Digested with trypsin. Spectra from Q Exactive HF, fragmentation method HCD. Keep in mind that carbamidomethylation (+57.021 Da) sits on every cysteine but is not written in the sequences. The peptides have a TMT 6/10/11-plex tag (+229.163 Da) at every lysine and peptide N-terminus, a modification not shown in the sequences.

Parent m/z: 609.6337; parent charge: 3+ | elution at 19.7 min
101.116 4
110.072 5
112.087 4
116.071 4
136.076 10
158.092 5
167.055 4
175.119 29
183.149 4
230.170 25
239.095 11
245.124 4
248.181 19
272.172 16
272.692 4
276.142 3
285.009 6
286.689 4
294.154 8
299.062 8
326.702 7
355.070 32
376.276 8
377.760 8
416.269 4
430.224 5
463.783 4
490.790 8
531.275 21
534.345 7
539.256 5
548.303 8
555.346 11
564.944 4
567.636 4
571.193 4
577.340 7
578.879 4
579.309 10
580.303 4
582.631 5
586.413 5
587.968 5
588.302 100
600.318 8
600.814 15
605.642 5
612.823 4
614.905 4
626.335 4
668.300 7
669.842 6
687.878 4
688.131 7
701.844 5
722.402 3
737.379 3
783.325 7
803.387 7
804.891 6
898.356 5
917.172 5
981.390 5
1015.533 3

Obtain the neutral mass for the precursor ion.
Neutral mass: 1825.879 Da; formula: (m/z − 1.00728) × 3.

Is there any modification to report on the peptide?
Yes. Modification entry: oxidation on M6.

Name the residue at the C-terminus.
R = arginine.

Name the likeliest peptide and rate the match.
SVRPLM(ox)DDENYSR
Conf.: 99%

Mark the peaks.
112.09 (Imm-R-NH3), 136.08 (Imm-Y), 158.09 (y1-NH3), 175.12 (y1), 230.17 (cleaved tag), 245.12 (y2-NH3), 286.69 (b3(2+)), 326.70 (b4-NH3(2+)), 416.27 (b2), 539.26 (y4), 555.35 (b3-NH3), 580.30 (b8(2+)), 588.30 (p-CH4SO(3+)), 668.30 (y5), 701.84 (b10(2+)), 783.33 (y6), 898.36 (y7), 981.39 (y8-CH4SO)

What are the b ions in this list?
b2, b3, b8 and b10.

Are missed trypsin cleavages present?
No.